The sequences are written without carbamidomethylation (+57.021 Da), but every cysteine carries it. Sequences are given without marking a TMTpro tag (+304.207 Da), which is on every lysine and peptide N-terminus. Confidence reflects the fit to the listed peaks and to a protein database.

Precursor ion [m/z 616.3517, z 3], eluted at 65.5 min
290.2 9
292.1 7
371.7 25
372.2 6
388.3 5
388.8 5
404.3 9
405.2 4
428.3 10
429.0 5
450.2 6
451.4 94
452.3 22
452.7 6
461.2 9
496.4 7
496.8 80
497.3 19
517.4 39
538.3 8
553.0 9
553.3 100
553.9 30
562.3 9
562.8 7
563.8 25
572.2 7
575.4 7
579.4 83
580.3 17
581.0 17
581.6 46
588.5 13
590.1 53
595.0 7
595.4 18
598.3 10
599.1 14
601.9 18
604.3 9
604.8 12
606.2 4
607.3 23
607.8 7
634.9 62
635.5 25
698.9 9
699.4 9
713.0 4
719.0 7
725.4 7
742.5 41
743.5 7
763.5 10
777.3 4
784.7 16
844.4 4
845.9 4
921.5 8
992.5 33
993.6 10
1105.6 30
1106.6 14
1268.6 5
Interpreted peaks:
y1 451.4
y2 579.4
y2++ 290.2
y3 742.5
y3++ 371.7
y4++ 428.3
y8++ 607.3
b4 763.5
b6 921.5
b6++ 461.2
b7 992.5
b7++ 496.8
b8 1105.6
b8++ 553.3
b9 1268.6
b9++ 634.9
b10++ 698.9
y2-NH3 562.3
y3-NH3 725.4
y8-H2O++ 598.3
y1 13C 452.3
y2 13C 580.3
y3 13C 743.5
b7 13C 993.6
b8 13C 1106.6
Sequences that fit:
- TIDESAALYQK 0.99
Molecular formula: C70[13C]14H137N15[15N]4O26
Theoretical neutral mass: 1846.0333 Da
Precursor mass error: -0.0 ppm
Intensity explained: 59%
From protein: Dipeptide-binding ABC transporter, periplasmic substrate-binding component (KY5_5211, A0A291QEU3)
Position in protein: 483-493
Neutral mass: 1846.033 Da

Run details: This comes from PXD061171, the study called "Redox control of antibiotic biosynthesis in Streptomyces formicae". Sample: Streptomyces formicae. The sample: material: whole-cell biomass; medium: SFM agar; time: 5 days growth. Proteolysis: trypsin. Data were collected with CID fragmentation on Orbitrap Eclipse. Fragment masses are of low resolution, good to about 0.5 m/z.